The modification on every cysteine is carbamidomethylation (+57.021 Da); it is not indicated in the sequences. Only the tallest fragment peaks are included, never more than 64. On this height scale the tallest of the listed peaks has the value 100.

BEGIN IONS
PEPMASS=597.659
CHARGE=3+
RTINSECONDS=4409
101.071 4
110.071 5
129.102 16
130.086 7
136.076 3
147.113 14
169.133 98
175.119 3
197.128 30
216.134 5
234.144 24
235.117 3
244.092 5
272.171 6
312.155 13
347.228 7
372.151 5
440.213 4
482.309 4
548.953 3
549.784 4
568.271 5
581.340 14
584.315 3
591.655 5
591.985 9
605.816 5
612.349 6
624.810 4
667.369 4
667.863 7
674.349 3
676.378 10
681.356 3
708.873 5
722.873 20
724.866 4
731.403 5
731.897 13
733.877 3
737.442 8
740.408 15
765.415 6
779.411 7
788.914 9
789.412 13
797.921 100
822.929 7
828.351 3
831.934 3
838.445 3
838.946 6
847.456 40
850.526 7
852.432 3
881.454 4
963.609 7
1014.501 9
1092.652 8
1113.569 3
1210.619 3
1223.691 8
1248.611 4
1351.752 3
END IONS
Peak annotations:
147.11,y1
234.14,y2
347.23,y3
581.34,y5
737.44,y6
850.53,y7
963.61,y8
482.31,y8++
1092.65,y9
1223.69,y10
612.35,y10++
1351.75,y11
676.38,y11++
740.41,y12++
797.92,y13++
847.46,y14++
197.13,b2
312.16,b3
440.21,b4
568.27,b5
828.35,b7
1210.62,b10
605.82,b10++
722.87,b12++
779.41,b13++
822.93,b14++
129.10,y1-H2O
130.09,y1-NH3
216.13,y2-H2O
667.37,y11-H2O++
667.86,y11-NH3++
731.40,y12-H2O++
731.90,y12-NH3++
788.91,y13-H2O++
789.41,y13-NH3++
838.45,y14-H2O++
838.95,y14-NH3++
169.13,a2
591.66,parent-H2O+++
591.99,parent-NH3+++
235.12,internal PH
244.09,internal DQ
372.15,internal DQQ
101.07,imm(Q)
110.07,imm(H)
First choice: PVDQQMELLRPHLSK
Probability correct: 99%
Molecular formula: C78H131N23O23S | Calculated mass: 1789.9509 Da | Cleavages seen: 13 of 14 | Measured neutral mass: 1789.955 Da | Cleavage: one end was not made by the enzyme | Order not shown by the fragments: P11-H12

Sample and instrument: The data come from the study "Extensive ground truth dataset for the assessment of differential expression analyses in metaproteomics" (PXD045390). The protease here was trypsin. MS/MS on Orbitrap Exploris 480, fragmentation by HCD.